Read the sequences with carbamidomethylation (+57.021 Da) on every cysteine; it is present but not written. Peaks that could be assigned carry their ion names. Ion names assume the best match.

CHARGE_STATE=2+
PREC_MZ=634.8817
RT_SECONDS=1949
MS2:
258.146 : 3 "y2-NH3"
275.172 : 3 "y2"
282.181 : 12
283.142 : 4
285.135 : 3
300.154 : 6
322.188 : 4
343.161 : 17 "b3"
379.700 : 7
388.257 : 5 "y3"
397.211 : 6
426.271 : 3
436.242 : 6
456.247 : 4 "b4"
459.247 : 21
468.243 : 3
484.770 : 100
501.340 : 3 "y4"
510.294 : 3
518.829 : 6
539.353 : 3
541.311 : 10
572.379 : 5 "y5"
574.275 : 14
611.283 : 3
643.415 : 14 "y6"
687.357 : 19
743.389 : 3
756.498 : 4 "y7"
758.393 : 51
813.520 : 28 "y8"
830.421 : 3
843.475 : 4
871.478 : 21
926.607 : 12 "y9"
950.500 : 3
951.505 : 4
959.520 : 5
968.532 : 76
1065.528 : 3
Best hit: VDQLGIAALLQK
Assignment confidence: 0.99
Mods: none
Monoisotopic mass: 1267.7500 Da
Precursor mass error: -0.9 ppm
Bonds covered: 8 of 11
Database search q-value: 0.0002
From protein: Electron transfer flavoprotein subunit beta (etfB, Q1CZW6)
Neutral mass: 1267.749 Da
Specificity: one end was not made by the enzyme
Order not fixed by the main ion series: V1-Q3, Q11-K12

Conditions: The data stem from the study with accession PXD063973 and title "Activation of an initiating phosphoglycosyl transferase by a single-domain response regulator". Species of origin: Myxococcus xanthus DK 1622. Proteins were digested with trypsin. Instrument used: Orbitrap Exploris 480. Fragmentation used: HCD.